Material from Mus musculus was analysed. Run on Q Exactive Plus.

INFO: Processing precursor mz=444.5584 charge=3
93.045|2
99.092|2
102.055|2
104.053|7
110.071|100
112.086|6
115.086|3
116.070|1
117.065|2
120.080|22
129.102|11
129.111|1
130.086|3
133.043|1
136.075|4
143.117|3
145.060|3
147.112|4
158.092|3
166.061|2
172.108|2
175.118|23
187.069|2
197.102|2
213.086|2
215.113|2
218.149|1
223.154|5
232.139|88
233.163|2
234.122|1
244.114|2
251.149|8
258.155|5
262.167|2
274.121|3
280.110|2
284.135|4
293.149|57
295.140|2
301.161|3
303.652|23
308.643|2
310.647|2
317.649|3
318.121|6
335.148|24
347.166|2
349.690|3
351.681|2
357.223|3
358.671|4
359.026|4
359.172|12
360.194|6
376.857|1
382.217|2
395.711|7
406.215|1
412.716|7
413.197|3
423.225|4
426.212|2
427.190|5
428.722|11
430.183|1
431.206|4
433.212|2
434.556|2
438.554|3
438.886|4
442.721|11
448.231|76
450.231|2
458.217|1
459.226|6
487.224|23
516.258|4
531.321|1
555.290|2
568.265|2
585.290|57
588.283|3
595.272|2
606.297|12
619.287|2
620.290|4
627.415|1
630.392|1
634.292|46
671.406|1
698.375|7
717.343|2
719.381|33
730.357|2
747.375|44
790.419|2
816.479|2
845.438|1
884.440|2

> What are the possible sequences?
{"SGRGEFLHLC[+57.0215]R": "99%"}

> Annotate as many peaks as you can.
110.071 is H immonium, 448.231 is y3, 585.290 is y4, 293.149 is y4 2+, 634.292 is b6, 747.375 is b7, 719.381 is a7, 335.148 is y2, 487.224 is b5, 175.118 is y1, 120.080 is F immonium, 606.297 is a6, 442.721 is b8 2+, 251.149 is int. LH, 698.375 is y5, 318.121 is y2-NH3, 459.226 is a5, 112.086 is R-NH3 immonium, 223.154 is int. LH-CO, 423.225 is y6 2+, 516.258 is y8 2+, 284.135 is b3-NH3, 438.886 is precursor-NH3 3+, 431.206 is y3-NH3, 349.690 is y5 2+, 317.649 is b6 2+, 145.060 is b2, 158.092 is y1-NH3, 301.161 is b3, 438.554 is precursor-H2O 3+, 274.121 is int. LC[+57.0215], 884.440 is b8, 568.265 is y4-NH3, 244.114 is b5 2+, 117.065 is a2, 187.069 is int. GE, 102.055 is E immonium, 308.643 is b6-H2O 2+, 129.111 is R immonium, 845.438 is y6, 133.043 is C(cam) immonium

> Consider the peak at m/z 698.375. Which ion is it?
At m/z 698.375: y5, corresponding to the last 5 residues (LHLCR), charge 1+.

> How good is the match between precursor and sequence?
Theory gives m/z 444.5594; the error is then -2.3 ppm.